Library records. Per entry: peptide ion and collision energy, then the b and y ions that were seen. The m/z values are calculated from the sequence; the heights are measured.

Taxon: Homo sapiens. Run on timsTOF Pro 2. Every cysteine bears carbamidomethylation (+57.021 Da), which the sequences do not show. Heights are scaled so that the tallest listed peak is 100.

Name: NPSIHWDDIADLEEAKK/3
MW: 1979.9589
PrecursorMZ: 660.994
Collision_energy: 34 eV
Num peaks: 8
359.211 61 y6 2+
508.785 100 y9 2+
604.330 33 y5
717.414 47 y6
832.441 26 y7
841.923 33 y14 2+
903.478 33 y8
1264.559 23 b11

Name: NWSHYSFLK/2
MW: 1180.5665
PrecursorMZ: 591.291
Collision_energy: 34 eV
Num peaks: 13
260.197 57 y2
301.130 75 b2
407.265 64 y3
494.297 87 y4
525.220 69 b4
657.361 66 y5
688.284 74 b5
775.316 67 b6
794.420 40 y6
881.452 100 y7
922.384 63 b7
1035.468 51 b8
1067.531 68 y8

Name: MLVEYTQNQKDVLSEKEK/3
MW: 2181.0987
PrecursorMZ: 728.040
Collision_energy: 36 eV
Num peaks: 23
245.132 47 b2
276.155 34 y2
344.200 30 b3
404.250 32 y3
473.243 24 b4
533.293 27 y4
602.333 26 y10 2+
620.325 65 y5
636.306 29 b5
675.822 32 b11 2+
723.383 49 y12 2+
733.409 18 y6
773.907 26 y13 2+
832.477 24 y7
855.439 36 y14 2+
919.960 55 y15 2+
947.504 36 y8
953.983 29 b16 2+
969.494 100 y16 2+
1026.036 29 y17 2+
1075.599 33 y9
1107.514 25 b9
1203.658 5 y10

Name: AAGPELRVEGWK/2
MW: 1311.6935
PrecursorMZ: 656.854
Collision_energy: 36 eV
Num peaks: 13
333.192 69 y2
390.214 55 y3
426.198 35 b5
695.383 9 b7
774.426 70 y6
887.510 43 y7
923.495 100 b9
980.516 86 b10
1016.552 71 y8
1113.605 56 y9
1166.595 45 b11
1170.627 26 y10
1241.664 42 y11

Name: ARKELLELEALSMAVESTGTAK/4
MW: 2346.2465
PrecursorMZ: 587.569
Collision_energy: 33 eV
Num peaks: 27
356.229 45 b6 2+
376.219 38 y4
477.267 43 y5
477.293 5 b8 2+
485.283 63 b4
541.263 39 y11 2+
541.814 100 b9 2+
564.299 74 y6
577.332 66 b10 2+
598.367 31 b5
633.874 43 b11 2+
677.390 54 b12 2+
693.341 86 y7
742.911 81 b13 2+
778.429 53 b14 2+
792.410 57 y8
840.494 47 b7
863.447 43 y9
892.485 34 b16 2+
953.578 19 b8
994.487 10 y10
996.514 23 y19 2+
1081.519 18 y11
1082.620 13 b9
1153.658 11 b10
1266.742 33 b11
1353.774 45 b12

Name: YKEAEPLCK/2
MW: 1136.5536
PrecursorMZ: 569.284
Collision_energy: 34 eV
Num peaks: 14
292.166 98 b2
307.143 59 y2
420.228 97 y3
421.208 100 b3
492.245 68 b4
517.280 79 y4
621.288 40 b5
646.323 50 y5
717.360 55 y6
718.341 97 b6
831.425 27 b7
846.403 59 y7
974.498 46 y8
991.455 48 b8

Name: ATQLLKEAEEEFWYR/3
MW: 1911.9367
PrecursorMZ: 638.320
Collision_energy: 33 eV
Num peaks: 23
328.211 73 b6 2+
338.182 55 y2
414.235 100 b4
465.211 78 y6 2+
492.772 85 b9 2+
524.262 39 y3
527.319 38 b5
621.814 82 b11 2+
655.414 49 b6
671.330 79 y4
693.820 56 y10 2+
750.362 63 y11 2+
784.456 53 b7
800.373 50 y5
806.904 58 y12 2+
855.493 52 b8
870.933 23 y13 2+
929.415 56 y6
984.536 76 b9
1058.458 62 y7
1113.579 26 b10
1258.537 34 y9
1499.717 31 y11

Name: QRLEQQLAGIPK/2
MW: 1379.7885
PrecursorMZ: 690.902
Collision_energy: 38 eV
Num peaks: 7
244.166 72 y2
485.308 32 y5
655.352 56 b5
783.411 89 b6
967.532 62 b8
1024.553 27 b9
1137.637 100 b10

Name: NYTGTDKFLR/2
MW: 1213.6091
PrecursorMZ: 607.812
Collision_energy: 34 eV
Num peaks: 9
288.203 76 y2
379.161 61 b3
435.271 59 y3
563.366 45 y4
678.393 27 y5
779.441 47 y6
836.462 58 y7
937.510 100 y8
1100.573 40 y9

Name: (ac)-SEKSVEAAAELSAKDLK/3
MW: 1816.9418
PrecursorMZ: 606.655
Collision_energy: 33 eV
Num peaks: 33
260.197 36 y2
287.682 36 y5 2+
351.669 45 b6 2+
375.224 10 y3
387.187 47 b3
422.706 27 b8 2+
452.261 34 y8 2+
458.225 29 b9 2+
474.219 21 b4
487.779 48 y9 2+
503.319 42 y4
522.746 40 b10 2+
523.298 33 y10 2+
573.288 51 b5
574.356 30 y5
623.338 29 y12 2+
661.388 100 y6
702.330 7 b6
716.388 25 y14 2+
773.368 48 b7
774.472 43 y7
779.883 36 b15 2+
780.436 34 y15 2+
836.425 12 b16 2+
844.405 41 b8
844.957 19 y16 2+
903.515 16 y8
915.442 25 b9
974.552 25 y9
1044.484 17 b10
1116.626 13 y11
1157.568 13 b11
1245.668 14 y12

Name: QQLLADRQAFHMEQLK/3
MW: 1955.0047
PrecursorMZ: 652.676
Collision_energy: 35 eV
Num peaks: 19
257.124 59 b2
370.208 100 b3
388.255 35 y3
477.262 63 b8 2+
517.298 39 y4
644.335 69 y10 2+
648.339 56 y5
701.848 46 y11 2+
737.367 34 y12 2+
785.397 34 y6
793.909 82 y13 2+
848.915 31 b14 2+
850.451 58 y14 2+
914.480 32 y15 2+
932.466 32 y7
1024.553 46 b9
1171.622 32 b10
1308.681 42 b11
1402.690 65 y11

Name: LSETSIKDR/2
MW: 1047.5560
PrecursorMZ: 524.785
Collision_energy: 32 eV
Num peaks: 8
290.146 45 y2
330.166 37 b3
418.241 37 y3
531.325 53 y4
618.357 100 y5
719.405 82 y6
848.447 67 y7
935.479 69 y8

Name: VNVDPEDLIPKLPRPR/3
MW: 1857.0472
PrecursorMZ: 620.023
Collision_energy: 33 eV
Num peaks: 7
428.273 23 y3
545.366 70 y9 2+
602.880 55 y10 2+
715.928 100 y12 2+
773.441 65 y13 2+
822.975 57 y14 2+
863.557 80 y7

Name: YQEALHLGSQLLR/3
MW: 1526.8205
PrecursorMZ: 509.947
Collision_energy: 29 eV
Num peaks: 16
288.203 77 y2
292.129 46 b2
371.680 60 b6 2+
428.222 87 b7 2+
462.275 45 y8 2+
492.209 71 b4
529.346 71 y4
554.335 59 y10 2+
616.378 35 y5
618.857 100 y11 2+
673.399 66 y6
682.886 99 y12 2+
742.352 80 b6
786.483 65 y7
923.542 46 y8
1107.663 55 y10